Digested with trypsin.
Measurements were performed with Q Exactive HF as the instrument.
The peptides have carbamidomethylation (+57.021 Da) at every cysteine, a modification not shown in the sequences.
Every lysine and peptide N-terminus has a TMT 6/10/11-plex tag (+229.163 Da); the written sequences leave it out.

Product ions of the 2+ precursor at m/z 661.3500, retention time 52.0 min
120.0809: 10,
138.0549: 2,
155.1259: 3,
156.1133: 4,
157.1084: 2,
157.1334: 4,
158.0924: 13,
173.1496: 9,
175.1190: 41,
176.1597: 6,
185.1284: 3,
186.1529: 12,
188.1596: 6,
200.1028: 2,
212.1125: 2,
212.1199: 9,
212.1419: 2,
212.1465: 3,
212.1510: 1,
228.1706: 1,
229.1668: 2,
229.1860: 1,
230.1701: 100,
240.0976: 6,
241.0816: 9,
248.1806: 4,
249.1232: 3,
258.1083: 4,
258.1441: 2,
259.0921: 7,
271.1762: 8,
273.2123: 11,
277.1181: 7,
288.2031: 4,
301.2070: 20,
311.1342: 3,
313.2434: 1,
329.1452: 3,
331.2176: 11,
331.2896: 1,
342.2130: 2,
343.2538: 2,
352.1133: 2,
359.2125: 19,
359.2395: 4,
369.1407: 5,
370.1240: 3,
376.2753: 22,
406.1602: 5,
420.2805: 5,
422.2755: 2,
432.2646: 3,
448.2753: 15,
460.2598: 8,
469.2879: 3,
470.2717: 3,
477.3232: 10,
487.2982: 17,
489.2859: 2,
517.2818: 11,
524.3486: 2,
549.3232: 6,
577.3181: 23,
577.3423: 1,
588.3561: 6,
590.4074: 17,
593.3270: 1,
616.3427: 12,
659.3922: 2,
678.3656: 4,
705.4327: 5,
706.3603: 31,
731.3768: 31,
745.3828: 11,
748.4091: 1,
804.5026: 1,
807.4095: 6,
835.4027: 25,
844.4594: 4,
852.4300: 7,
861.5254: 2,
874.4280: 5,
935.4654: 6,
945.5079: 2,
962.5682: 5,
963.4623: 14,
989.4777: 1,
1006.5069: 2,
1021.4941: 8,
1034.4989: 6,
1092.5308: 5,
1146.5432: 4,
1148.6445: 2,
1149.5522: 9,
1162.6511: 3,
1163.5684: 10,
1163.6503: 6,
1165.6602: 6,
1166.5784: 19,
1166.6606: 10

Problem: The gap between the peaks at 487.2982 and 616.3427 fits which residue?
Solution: A gap of 129.0445 fits glutamate (E), residue mass 129.0426.

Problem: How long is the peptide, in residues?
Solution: The peptide has 9 residues.

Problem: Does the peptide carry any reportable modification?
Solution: Nope.

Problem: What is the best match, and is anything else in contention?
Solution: AFEEEQALR, probability 99%

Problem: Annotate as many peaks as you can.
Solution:
120.0809,imm. F
157.1084,y1-18
158.0924,y1-17
175.1190,y1
230.1701,whole tag
271.1762,y2-17
273.2123,a1
288.2031,y2
301.2070,b1
311.1342,int. EQA-18
329.1452,int. EQA
342.2130,y3-17
359.2395,y3
406.1602,int. FEE
420.2805,a2
448.2753,b2
469.2879,y4-18
470.2717,y4-17
487.2982,y4
549.3232,a3
577.3181,b3
616.3427,y5
678.3656,a4
706.3603,b4
745.3828,y6
807.4095,a5
835.4027,b5
874.4280,y7
935.4654,a6
963.4623,b6
1006.5069,a7
1021.4941,y8
1034.4989,b7
Another precursor seems to contribute: ETGVDLTK, 2+, precursor 660.89. Ions: y1 376.2753, b2 460.2598, y2 477.3232, b3 517.2818, y3 590.4074, y4 705.4327, b5 731.3768, y5 804.5026, b6 844.4594, y6 861.5254, b7 945.5079, y7 962.5682